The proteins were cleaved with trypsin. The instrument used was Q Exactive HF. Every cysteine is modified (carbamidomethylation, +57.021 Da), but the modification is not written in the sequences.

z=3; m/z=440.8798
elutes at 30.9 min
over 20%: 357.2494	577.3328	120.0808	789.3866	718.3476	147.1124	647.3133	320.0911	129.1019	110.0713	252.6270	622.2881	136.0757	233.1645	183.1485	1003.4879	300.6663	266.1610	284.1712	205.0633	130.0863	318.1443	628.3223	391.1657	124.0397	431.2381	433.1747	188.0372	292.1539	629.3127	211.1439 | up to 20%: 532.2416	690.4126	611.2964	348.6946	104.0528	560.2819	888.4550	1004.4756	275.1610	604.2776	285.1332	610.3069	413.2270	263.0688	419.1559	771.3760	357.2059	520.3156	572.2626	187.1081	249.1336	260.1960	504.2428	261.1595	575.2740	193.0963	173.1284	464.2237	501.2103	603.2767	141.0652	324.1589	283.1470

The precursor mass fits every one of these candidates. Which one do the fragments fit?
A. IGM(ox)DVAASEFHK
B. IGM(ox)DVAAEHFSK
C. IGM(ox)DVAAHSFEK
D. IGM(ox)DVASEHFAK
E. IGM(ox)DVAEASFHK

A, IGM(ox)DVAASEFHK. Match counts for b and y ions: 15 for A, 12 for B, 12 for C, 10 for D and 12 for E.

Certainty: firm
Identified fragments: 104.0528 -> imm(M), 110.0713 -> imm(H), 120.0808 -> imm(F), 129.1019 -> y1-H2O, 130.0863 -> y1-NH3, 147.1124 -> y1, 205.0633 -> int(GM(ox)), 263.0688 -> int(M(ox)D), 284.1712 -> y2, 285.1332 -> int(FH), 318.1443 -> b3, 320.0911 -> int(GM(ox)D), 324.1589 -> y5^2, 413.2270 -> y3-H2O, 419.1559 -> int(GM(ox)DV), 431.2381 -> y3, 433.1747 -> b4, 501.2103 -> int(SEFH), 532.2416 -> b5, 560.2819 -> y4, 603.2767 -> b6, 604.2776 -> y11^2, 647.3133 -> y5, 718.3476 -> y6, 771.3760 -> y7-H2O, 789.3866 -> y7, 888.4550 -> y8, 1003.4879 -> y9
Probably mixed in: KHSQFIGYPIK (3+, m/z 439.92): 260.1960 -> y2, 266.1610 -> b2, 357.2494 -> y3, 577.3328 -> y5, 628.3223 -> b5, 690.4126 -> y6